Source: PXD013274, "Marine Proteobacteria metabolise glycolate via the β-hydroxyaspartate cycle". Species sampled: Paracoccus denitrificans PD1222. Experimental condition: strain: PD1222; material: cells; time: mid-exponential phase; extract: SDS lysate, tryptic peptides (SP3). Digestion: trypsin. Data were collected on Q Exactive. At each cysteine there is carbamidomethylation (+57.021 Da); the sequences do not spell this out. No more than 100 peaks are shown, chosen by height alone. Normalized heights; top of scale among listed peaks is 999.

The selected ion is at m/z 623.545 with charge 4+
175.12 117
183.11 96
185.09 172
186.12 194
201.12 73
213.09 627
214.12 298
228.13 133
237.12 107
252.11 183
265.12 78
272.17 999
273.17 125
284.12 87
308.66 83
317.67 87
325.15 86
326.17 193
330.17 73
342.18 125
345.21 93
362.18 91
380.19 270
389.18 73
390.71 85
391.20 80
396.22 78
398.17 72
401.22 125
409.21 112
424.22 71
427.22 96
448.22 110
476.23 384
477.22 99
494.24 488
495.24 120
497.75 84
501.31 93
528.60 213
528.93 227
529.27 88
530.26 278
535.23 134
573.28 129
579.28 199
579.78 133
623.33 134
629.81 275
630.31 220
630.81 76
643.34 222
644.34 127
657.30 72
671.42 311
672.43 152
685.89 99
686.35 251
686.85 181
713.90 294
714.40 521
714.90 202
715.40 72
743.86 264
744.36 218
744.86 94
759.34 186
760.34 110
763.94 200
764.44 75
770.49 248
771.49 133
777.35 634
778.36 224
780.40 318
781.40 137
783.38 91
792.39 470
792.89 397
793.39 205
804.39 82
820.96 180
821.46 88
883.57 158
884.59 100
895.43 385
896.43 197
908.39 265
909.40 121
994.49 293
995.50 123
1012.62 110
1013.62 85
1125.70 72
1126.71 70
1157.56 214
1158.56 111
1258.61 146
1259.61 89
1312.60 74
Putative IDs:
1. ELHNPADMPDLTYVDHIEEPR, probability 0.99
Modified residues: none
Elemental formula: C108H163N29O37S
Neutral mass: 2490.151 Da
Order not shown by the fragments: E1-H3, P5-D7
Peak labels: {"175.12": "y1", "185.09": "int(PD-CO)", "213.09": "int(PD)", "237.12": "int(TY-CO)", "252.11": "int(HN)", "265.12": "int(TY)", "272.17": "y2", "273.17": "y2 isotope", "284.12": "int(PAD)", "326.17": "int(PDL)", "330.17": "int(DLT)", "362.18": "b3-H2O", "380.19": "b3", "389.18": "b7^2+", "390.71": "y6^2+", "391.20": "y6^2+ isotope", "398.17": "int(NPAD)", "401.22": "y3", "427.22": "int(PDLT)", "448.22": "y7^2+", "476.23": "b4-H2O", "477.22": "b4-H2O isotope", "494.24": "b4", "495.24": "b4 isotope", "497.75": "y8^2+", "528.60": "y13^3+", "528.93": "y13^3+ isotope", "529.27": "y13^3+ 2nd isotope", "530.26": "y4", "573.28": "b5-H2O", "579.28": "y9^2+", "579.78": "y9^2+ isotope", "629.81": "y10^2+", "630.31": "y10^2+ isotope", "630.81": "y10^2+ 2nd isotope", "643.34": "y5", "686.35": "y11^2+", "686.85": "y11^2+ isotope", "743.86": "y12^2+", "744.36": "y12^2+ isotope", "744.86": "y12^2+ 2nd isotope", "759.34": "b7-H2O", "777.35": "b7", "778.36": "b7 isotope", "780.40": "y6", "781.40": "y6 isotope", "783.38": "y13-H2O^2+", "792.39": "y13^2+", "792.89": "y13^2+ isotope", "793.39": "y13^2+ 2nd isotope", "895.43": "y7", "896.43": "y7 isotope", "908.39": "b8", "909.40": "b8 isotope", "994.49": "y8", "995.50": "y8 isotope", "1157.56": "y9", "1158.56": "y9 isotope", "1258.61": "y10", "1259.61": "y10 isotope"}
Probably mixed in: GAVNVGDELEIVGIRPTK, charge 3, m/z 623.01; its peaks: b3 228.13, b4 342.18, y3 345.21, y4 501.31, y6 671.42, y7 770.49, y8 883.57, y9 1012.62, y10 1125.70